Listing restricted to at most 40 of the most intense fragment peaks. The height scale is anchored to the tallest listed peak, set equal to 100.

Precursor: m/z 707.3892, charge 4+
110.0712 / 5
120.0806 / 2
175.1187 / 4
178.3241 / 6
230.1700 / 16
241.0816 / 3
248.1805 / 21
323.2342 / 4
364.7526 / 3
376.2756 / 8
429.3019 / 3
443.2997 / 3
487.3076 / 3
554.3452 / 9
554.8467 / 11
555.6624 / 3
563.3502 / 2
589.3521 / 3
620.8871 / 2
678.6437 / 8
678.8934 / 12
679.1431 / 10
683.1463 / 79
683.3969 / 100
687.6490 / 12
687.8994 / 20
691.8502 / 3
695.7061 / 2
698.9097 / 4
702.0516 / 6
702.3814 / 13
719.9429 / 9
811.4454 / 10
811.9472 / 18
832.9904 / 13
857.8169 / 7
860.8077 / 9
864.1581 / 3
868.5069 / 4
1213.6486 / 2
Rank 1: (tmt)-IK(tmt)NAYEESLDHLET(ph)LK(tmt)R [0.90]
Mods: a TMT 6/10/11-plex tag on the N-terminus, a TMT 6/10/11-plex tag on K2, phosphorylation on T14 and a TMT 6/10/11-plex tag on K16; Chemical formula: C114[13C]12H208N28[15N]3O39P; Theoretical neutral mass: 2825.5297 Da; Bonds covered: 5 of 16; Observed mass: 2825.528 Da
Peak assignments: 175.1187 -> y1; 323.2342 -> y3(2+); 443.2997 -> b4(2+); 589.3521 -> b6(2+); 811.4454 -> b10(2+); 364.7526 -> y4-H3PO4(2+); 554.3452 -> y7-H3PO4(2+); 110.0712 -> H immonium; 230.1700 -> intact tag; 554.8467 -> y7-H3PO4(2+) 13C; 811.9472 -> b10(2+) 13C

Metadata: The biological material was derived from Mus musculus. Sample conditions: strain: C57BL/6J; material: quadriceps muscle; extract: TiO2 phosphopeptide enrichment (acetyl-lysine flow-through); sex: female; mixed groups: young, aged, aged + Corylin, pooled reference. Protease for the digest: trypsin. Measured on Orbitrap Fusion Lumos.